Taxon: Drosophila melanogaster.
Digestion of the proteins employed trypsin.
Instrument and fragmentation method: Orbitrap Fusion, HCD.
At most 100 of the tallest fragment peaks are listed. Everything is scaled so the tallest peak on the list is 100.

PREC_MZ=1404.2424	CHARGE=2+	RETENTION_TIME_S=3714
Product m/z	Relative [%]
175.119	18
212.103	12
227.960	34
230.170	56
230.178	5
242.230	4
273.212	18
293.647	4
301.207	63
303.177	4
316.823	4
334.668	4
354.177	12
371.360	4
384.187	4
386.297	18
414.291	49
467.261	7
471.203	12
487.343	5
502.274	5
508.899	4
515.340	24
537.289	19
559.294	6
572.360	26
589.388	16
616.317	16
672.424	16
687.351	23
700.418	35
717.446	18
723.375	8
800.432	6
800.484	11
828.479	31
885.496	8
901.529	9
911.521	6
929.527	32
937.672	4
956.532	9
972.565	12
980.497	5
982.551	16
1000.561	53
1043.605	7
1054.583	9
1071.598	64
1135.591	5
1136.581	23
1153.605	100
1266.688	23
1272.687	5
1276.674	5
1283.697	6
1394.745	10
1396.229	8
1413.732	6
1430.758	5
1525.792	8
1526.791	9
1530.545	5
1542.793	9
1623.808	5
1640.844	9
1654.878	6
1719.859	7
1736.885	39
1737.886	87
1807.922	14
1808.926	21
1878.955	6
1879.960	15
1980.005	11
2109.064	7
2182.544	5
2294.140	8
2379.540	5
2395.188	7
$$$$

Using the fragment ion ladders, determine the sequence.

The 2+ precursor ion, m/z 1404.2424, has neutral mass 2806.470 Da.

y ladder, read from the C-terminal end, beginning with water plus a proton (19.018):
y1 175.119: +156.101 = R
y2 303.177: +128.058 = Q
y4 502.274: +199.097 = maybe A + Q; order not shown
y5 559.294: +57.020 = G
y6 616.317: +57.023 = G
y7 687.351: +71.034 = A
y8 800.432: +113.081 = L/I
y? 1153.605: +353.173 = residues not identified by this step
y? 1266.688: +113.083 = L/I
y? 1394.745: +128.057 = Q
y? 1525.792: +131.047 = M
y? 1736.885: +211.093 = maybe N + P; order not shown
y? 1807.922: +71.037 = A
y? 1878.955: +71.033 = A
y? 1980.005: +101.050 = T
Last y ion to MH+: 827.47 = residues not identified by this step

Series: b; read from: N-terminus; start: a proton (1.007):
b1 301.207: +300.200 = A with the terminal +229.16
b2 414.291: +113.084 = L/I
b3 515.340: +101.049 = T
b4 572.360: +57.020 = G
b5 700.418: +128.058 = Q
b6 828.479: +128.061 = Q
b7 929.527: +101.048 = T
b8 1000.561: +71.034 = A
b9 1071.598: +71.037 = A
b? 1413.732: +342.134 = residues not identified by this step
b? 1654.878: +241.146 = maybe L/I + Q; order not shown

Together the steps give [TMT6plex]-ALTGQQTAA(211.093 Da)MQL(353.173 Da)LAGG(199.097 Da)QR, with each open stretch written as its mass. Read L as L or I.

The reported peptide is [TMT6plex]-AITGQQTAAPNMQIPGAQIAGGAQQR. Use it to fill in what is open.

PN weighs 211.096, for the gap of 211.093.
PGAQ weighs 353.170, for the gap of 353.173.
AQ weighs 199.096, for the gap of 199.097.
The whole peptide comes to 2806.471 Da, against 2806.470 measured.

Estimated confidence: 0.99
Fragment matches: 175.119 (y1), 212.103 (internal-PN), 230.170 (intact tag), 273.212 (a1), 301.207 (b1), 303.177 (y2), 354.177 (internal-AAPN), 386.297 (a2), 414.291 (b2), 467.261 (internal-PGAQI), 471.203 (internal-PNMQ), 487.343 (a3), 502.274 (y4), 515.340 (b3), 559.294 (y5), 572.360 (b4), 616.317 (y6), 672.424 (a5), 687.351 (y7), 700.418 (b5), 800.432 (y8), 800.484 (a6), 828.479 (b6), 901.529 (a7), 911.521 (b7-H2O), 929.527 (b7), 972.565 (a8), 982.551 (b8-H2O), 1000.561 (b8), 1043.605 (a9), 1071.598 (b9), 1136.581 (y12-NH3), 1153.605 (y12), 1266.688 (y13), 1394.745 (y14), 1413.732 (b12), 1525.792 (y15), 1526.791 (y15 13C), 1654.878 (b14), 1719.859 (y17-NH3), 1736.885 (y17), 1807.922 (y18), 1808.926 (y18 13C), 1878.955 (y19), 1980.005 (y20)